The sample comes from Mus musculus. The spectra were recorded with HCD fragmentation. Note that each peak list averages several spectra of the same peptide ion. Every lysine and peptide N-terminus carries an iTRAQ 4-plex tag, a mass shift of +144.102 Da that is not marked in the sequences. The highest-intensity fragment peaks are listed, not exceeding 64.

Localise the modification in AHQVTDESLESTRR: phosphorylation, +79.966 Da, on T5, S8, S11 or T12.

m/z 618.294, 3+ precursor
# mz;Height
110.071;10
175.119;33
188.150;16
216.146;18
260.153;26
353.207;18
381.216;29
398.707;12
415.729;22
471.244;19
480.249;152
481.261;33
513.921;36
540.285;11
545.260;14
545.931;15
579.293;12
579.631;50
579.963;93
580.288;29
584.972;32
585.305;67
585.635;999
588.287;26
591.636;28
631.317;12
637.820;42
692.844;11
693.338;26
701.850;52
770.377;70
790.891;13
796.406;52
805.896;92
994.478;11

Modification at S8 explains b6++ at 398.707 and b6 at 796.406; modification at T5 does not. The modification must be on S8, not on S11, to fit y4++ at 260.153 and y6++ at 381.216. Localization to S8 is in line with y4++ at 260.153 and y6++ at 381.216; localization to T12 is not. site: S8 | peptide: AHQVTDES[Phospho]LESTRR.

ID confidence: good, 95%
Assignments: 175.119 is y1 | 260.153 is y4++ | 381.216 is y6++ | 216.146 is b1 | 353.207 is b2 | 481.261 is b3 | 796.406 is b6 | 398.707 is b6++ | 631.317 is y5-NH3 | 415.729 is y7-H3PO4++ | 480.249 is y8-H3PO4++ | 588.287 is y10-H3PO4++ | 637.820 is y11-H3PO4++ | 701.850 is y12-H3PO4++ | 770.377 is y13-H3PO4++ | 994.478 is b8-H3PO4 | 790.891 is b13-H3PO4++ | 188.150 is a1 | 585.635 is prec-H3PO4+++ | 110.071 is imm. H